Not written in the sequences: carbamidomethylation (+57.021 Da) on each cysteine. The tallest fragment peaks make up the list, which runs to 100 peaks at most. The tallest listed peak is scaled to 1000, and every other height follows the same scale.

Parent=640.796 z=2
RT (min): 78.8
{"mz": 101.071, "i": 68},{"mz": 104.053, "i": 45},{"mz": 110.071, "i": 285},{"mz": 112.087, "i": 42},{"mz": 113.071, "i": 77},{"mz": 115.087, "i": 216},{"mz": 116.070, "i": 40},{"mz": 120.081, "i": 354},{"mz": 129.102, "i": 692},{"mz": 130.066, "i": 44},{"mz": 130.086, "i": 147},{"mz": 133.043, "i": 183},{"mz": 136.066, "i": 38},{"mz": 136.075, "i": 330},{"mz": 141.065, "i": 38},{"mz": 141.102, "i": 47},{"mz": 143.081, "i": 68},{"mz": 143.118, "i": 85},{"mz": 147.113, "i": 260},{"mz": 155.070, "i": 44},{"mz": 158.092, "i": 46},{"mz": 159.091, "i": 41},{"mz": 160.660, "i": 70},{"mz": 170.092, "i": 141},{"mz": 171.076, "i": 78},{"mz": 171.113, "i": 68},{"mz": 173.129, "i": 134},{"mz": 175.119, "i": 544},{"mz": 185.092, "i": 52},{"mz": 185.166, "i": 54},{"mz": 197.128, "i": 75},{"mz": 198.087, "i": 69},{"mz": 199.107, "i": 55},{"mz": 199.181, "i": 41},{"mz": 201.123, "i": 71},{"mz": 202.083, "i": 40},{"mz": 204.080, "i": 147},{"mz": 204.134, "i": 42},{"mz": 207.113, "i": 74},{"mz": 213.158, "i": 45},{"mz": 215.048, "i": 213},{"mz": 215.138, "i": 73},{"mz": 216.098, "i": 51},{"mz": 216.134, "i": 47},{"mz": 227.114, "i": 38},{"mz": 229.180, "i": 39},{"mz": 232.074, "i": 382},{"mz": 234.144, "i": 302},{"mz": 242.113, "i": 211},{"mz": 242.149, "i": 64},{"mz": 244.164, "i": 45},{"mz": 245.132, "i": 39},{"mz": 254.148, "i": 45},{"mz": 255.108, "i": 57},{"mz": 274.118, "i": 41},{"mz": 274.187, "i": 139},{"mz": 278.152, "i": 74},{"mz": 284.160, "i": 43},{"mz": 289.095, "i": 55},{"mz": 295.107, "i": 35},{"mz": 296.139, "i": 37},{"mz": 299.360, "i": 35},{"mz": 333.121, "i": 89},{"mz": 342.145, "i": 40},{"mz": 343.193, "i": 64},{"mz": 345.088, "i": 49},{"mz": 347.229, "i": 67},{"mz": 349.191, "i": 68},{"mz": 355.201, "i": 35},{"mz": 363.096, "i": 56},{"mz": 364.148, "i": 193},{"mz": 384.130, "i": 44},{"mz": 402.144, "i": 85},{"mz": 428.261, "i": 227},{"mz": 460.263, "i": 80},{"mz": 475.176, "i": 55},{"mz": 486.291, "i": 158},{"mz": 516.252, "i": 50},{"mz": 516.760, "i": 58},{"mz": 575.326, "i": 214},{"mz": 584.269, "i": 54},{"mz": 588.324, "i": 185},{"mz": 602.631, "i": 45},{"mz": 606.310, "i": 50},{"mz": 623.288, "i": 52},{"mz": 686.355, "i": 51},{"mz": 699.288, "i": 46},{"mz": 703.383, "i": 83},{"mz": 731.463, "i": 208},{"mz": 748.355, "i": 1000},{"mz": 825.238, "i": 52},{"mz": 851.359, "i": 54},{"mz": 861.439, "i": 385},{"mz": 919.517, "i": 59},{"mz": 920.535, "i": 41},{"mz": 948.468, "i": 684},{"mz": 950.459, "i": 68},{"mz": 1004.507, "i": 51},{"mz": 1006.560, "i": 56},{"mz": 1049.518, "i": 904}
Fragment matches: 175.119 is y1+ +R; 274.187 is y2+ +V; 460.263 is y3+ +W; 588.324 is y4+ +Q; 748.355 is y5+ +C; 861.439 is y6+ +I; 948.468 is y7+ +S; 1049.518 is y8+ +T; 232.074 is b2+ +AC; 333.121 is b3+ +T; 158.092 is y1-NH3+; 516.252 is y8-H2O++; 402.144 is b4-H2O+; 204.080 is a2+; 475.176 is internal CQW; 101.071 is immonium Q; 112.087 is immonium R-NH3; 133.043 is immonium C(cam); 159.091 is immonium W
Top candidate: ACTSICQWVR
Reliability: very high
PTMs: only the fixed ones
Formula: C53H85N17O16S2
Monoisotopic mass: 1279.5802 Da
Matched intensity: 40%
Bonds covered: 8 of 9
Protein: Dynein axonemal heavy chain 1 (DNAH1, Q9P2D7)
Residues: 3032-3041
Organism: Homo sapiens
Neutral mass: 1279.577 Da

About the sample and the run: Organism of origin: Homo sapiens. Recorded for this sample: material: ejaculated spermatozoa. The sample was digested using trypsin. The technique used to fragment the peptides was HCD.